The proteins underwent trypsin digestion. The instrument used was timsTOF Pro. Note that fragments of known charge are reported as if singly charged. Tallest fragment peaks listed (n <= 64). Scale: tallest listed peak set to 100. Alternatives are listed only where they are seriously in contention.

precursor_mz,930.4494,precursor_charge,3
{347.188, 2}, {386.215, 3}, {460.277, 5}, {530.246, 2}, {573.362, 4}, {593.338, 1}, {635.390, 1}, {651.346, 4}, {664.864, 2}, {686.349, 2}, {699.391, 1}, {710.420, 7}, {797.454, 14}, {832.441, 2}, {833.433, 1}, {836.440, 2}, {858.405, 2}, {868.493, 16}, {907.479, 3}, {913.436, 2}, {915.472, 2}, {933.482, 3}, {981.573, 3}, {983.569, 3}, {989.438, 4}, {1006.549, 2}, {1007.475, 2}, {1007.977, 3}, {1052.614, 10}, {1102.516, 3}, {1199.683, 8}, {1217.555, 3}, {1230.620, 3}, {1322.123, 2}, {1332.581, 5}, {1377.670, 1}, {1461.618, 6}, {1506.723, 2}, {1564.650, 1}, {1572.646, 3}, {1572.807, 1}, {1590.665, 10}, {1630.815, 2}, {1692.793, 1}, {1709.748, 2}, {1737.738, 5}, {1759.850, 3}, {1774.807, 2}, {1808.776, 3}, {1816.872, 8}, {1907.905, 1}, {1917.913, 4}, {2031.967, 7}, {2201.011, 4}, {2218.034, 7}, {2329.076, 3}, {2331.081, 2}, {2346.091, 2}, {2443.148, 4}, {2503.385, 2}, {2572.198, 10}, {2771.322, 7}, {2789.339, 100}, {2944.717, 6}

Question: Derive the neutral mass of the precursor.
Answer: The neutral mass is 2788.326 Da, from (m/z − 1.00728) × 3.

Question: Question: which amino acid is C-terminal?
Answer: Lysine, i.e. K.

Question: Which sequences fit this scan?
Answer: LSDVDRDGMLDDEEFALASHLIEAK
Match confidence: 0.99

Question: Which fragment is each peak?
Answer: 347.188 -> y3, 460.277 -> y4, 573.362 -> y5, 710.420 -> y6, 797.454 -> y7, 868.493 -> y8, 981.573 -> y9, 1052.614 -> y10, 1199.683 -> y11, 664.864 -> y12++, 1572.807 -> y14, 530.246 -> b5, 686.349 -> b6, 858.405 -> b8, 989.438 -> b9, 1102.516 -> b10, 1217.555 -> b11, 1332.581 -> b12, 1461.618 -> b13, 1590.665 -> b14, 1737.738 -> b15, 1808.776 -> b16, 2443.148 -> b22, 2572.198 -> b23, 1322.123 -> b24++, 1572.646 -> b14-H2O, 1709.748 -> a15, 2789.339 -> prec